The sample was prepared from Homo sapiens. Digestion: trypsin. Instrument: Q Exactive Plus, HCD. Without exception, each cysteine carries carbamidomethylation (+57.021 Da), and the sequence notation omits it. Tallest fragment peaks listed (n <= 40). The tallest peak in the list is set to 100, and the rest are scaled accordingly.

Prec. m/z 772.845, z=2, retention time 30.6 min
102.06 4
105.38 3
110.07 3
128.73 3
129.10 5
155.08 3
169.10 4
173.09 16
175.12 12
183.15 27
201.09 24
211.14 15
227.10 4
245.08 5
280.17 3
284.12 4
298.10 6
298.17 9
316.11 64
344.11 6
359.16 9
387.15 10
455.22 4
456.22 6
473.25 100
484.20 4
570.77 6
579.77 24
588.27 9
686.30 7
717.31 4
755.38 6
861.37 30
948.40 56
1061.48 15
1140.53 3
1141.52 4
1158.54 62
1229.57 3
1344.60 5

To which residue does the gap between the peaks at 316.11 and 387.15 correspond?
The step is 71.04; alanine (A) has residue mass 71.04 and matches it.

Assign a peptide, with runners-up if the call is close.
AEDAPLSSGEDPNSR
Probability correct: 99%
Close rivals: none

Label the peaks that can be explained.
473.25 is y4, 316.11 is b3, 1158.54 is y11, 948.40 is y9, 861.37 is y8, 183.15 is PL-CO internal, 579.77 is y11²⁺, 201.09 is b2, 173.09 is a2, 1061.48 is y10, 211.14 is PL internal, 175.12 is y1, 387.15 is b4, 588.27 is y5, 298.17 is PLS internal, 359.16 is a4, 570.77 is y11-H2O²⁺, 456.22 is y4-NH3, 298.10 is b3-H2O, 245.08 is ED internal, 1344.60 is y13, 717.31 is y6, 169.10 is AP internal, 102.06 is immonium E, 484.20 is b5, 284.12 is DAP internal, 1141.52 is y11-H2O+i, 1229.57 is y12, 280.17 is PLS-H2O internal, 1140.53 is y11-H2O

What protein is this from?
Specifically androgen-regulated gene protein (SARG, Q9BW04), residues 275 to 289.

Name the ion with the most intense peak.
At m/z 473.25 the ion is y4, which denotes the last 4 residues (PNSR), charge 1+.

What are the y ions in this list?
y1, y4, y5, y6, y8, y9, y10, y11, y12 and y13.